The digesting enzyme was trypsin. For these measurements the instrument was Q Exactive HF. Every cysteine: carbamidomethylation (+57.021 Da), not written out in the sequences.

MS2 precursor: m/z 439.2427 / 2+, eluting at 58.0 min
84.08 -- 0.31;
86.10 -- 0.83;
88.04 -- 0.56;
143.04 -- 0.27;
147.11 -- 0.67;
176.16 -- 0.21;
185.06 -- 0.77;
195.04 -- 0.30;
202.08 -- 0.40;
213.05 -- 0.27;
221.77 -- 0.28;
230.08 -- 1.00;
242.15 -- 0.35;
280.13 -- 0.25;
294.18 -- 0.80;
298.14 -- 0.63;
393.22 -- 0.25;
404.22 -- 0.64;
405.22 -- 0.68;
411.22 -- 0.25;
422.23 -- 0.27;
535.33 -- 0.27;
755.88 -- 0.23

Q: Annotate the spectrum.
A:
230.08 → b2
86.10 → imm. L/I
294.18 → y2
405.22 → y3-NH3
147.11 → y1
88.04 → a1
202.08 → a2
242.15 → internal IQ
84.08 → imm. K-NH3
535.33 → y4
422.23 → y3
213.05 → b2-NH3

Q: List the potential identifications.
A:
- DNLIQFK (secure)

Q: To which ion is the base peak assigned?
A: m/z 230.08 is due to b2, that is, the first 2 residues (DN), charge 1+.